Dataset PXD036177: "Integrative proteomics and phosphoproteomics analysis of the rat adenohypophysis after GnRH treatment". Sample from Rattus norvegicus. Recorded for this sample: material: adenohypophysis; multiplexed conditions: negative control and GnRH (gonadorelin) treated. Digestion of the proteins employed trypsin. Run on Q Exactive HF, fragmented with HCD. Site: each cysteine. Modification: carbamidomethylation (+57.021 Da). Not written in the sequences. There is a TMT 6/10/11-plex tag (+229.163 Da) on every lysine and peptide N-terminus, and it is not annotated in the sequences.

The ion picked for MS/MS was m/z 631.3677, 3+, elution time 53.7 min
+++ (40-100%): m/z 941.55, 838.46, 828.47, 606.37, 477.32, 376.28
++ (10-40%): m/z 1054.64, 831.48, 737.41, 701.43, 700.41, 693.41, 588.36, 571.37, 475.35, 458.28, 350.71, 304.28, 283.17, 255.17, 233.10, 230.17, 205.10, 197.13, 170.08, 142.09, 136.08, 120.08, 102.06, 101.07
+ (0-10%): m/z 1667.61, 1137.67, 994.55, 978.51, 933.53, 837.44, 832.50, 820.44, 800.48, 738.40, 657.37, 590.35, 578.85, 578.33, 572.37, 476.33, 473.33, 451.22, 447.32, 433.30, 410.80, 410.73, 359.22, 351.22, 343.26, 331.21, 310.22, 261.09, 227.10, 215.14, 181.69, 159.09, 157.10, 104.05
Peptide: LDLEQLLTMETK - 99%
Modified residues: only the fixed ones; Theoretical neutral mass: 1891.0742 Da; Mass error: +3.7 ppm; Intensity explained: 64%; Backbone bonds with an ion: 11 of 11; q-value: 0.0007; Precursor neutral mass: 1891.081 Da; Order taken from the database: none
Peak assignments:
* 101.07 = immonium Q
* 102.06 = immonium E
* 104.05 = immonium M
* 197.13 = int. LT-H2O
* 205.10 = int. TM-CO
* 215.14 = int. LT
* 230.17 = whole tag
* 233.10 = int. TM
* 261.09 = int. ME
* 343.26 = b1
* 376.28 = y1
* 410.73 = y5-H2O^2
* 458.28 = b2
* 477.32 = y2
* 571.37 = b3
* 588.36 = y3-H2O
* 606.37 = y3
* 700.41 = b4
* 737.41 = y4
* 820.44 = y5-H2O
* 828.47 = b5
* 838.46 = y5
* 933.53 = y6-H2O
* 941.55 = b6
* 1054.64 = b7
* 1137.67 = b8-H2O